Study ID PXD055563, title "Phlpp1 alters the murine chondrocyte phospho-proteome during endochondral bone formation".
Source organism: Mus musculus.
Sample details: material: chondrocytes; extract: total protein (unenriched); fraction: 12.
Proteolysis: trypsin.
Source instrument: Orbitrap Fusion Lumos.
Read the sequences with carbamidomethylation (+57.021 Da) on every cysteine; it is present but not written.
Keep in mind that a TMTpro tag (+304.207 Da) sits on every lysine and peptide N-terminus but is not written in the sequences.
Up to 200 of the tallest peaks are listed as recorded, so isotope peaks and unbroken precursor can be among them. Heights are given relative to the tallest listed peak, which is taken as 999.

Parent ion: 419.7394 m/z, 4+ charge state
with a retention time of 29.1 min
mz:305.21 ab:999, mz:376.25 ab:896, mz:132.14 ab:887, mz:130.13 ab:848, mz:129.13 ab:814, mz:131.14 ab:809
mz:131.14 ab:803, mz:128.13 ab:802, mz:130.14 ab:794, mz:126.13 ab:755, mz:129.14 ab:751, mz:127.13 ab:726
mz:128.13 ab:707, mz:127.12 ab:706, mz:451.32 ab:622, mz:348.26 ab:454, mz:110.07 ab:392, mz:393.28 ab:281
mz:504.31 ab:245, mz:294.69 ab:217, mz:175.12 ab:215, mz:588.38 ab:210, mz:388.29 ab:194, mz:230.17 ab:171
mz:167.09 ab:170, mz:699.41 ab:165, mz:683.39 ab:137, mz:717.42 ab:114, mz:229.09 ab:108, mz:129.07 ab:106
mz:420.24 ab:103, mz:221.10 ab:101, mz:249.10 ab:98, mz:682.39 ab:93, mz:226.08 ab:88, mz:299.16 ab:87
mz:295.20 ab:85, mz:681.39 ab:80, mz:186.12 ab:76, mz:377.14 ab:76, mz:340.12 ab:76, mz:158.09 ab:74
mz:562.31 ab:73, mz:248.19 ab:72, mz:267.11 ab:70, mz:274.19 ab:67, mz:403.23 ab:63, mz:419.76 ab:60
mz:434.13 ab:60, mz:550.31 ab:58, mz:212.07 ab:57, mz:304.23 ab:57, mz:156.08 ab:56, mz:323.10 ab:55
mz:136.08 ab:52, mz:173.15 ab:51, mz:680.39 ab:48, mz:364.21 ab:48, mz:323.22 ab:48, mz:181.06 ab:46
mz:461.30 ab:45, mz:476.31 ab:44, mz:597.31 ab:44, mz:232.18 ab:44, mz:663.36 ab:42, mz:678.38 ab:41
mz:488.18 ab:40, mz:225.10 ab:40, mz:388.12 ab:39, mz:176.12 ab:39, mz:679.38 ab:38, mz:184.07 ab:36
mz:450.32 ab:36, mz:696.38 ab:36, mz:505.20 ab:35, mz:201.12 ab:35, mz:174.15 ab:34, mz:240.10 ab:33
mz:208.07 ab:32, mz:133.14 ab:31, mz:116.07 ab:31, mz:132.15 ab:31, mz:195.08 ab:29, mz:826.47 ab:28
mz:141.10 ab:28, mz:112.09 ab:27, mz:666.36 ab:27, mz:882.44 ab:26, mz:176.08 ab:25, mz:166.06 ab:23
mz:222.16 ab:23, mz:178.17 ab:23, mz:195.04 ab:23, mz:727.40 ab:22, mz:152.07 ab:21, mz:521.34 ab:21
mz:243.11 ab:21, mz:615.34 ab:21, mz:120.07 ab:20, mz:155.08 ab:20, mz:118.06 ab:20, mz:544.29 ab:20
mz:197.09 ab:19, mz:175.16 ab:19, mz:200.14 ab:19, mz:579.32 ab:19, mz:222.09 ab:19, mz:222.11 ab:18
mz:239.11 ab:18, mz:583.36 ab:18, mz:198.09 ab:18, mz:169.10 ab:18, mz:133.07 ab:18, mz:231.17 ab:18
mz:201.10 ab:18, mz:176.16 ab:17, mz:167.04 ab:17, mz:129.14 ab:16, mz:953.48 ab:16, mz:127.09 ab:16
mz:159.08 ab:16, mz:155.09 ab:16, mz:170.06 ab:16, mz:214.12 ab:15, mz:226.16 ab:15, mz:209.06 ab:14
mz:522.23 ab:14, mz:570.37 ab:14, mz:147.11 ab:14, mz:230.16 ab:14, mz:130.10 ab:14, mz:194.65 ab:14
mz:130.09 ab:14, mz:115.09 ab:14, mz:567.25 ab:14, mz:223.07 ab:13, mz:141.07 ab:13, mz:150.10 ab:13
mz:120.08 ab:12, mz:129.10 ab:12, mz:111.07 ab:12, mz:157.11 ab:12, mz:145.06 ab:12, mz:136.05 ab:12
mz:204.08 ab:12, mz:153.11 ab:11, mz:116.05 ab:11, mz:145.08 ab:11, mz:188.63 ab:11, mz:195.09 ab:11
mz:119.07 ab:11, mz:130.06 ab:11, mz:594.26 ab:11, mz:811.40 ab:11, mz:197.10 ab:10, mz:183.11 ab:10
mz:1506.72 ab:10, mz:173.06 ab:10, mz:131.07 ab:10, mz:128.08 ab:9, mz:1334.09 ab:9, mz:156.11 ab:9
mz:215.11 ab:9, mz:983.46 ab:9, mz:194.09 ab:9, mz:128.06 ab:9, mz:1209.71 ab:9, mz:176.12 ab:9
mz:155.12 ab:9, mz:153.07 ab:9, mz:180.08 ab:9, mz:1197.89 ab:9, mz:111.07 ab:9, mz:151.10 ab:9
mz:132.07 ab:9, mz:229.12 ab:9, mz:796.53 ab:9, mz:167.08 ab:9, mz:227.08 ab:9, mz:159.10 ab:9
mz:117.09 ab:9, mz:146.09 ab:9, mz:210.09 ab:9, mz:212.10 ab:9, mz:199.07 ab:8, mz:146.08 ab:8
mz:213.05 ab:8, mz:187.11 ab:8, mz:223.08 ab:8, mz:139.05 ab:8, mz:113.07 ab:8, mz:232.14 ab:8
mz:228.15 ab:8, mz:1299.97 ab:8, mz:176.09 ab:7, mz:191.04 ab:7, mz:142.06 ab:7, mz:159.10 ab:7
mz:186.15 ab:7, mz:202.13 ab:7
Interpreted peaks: y1 at 451.32 | y1^2+ at 226.16 | y2 at 588.38 | y2^2+ at 294.69 | y3 at 717.42 | b1 at 376.25 | b2 at 504.31 | y2-H2O at 570.37 | y3-H2O at 699.41 | b3-NH3 at 615.34 | a1 at 348.26 | a2 at 476.31 | imm. H at 110.07 | intact tag at 305.21 | tag reporter at 126.13 | tag reporter at 127.12 | tag reporter at 127.13 | tag reporter at 128.13 | tag reporter at 128.13 | tag reporter at 129.13 | tag reporter at 129.14 | tag reporter at 129.14 | tag reporter at 130.13 | tag reporter at 130.14 | tag reporter at 131.14 | tag reporter at 131.14 | tag reporter at 132.14 | tag reporter at 132.15 | tag reporter at 133.14 | imm. H 13C at 111.07 | y2^2+ 13C at 295.20
Top hit: AQQNNVEHK
ID confidence: very likely
Mods: only the fixed ones
Backbone bonds with an ion: 5 of 8
Organism: Mus musculus
Measured neutral mass: 1674.928 Da
Order not shown by the fragments: Q3-V6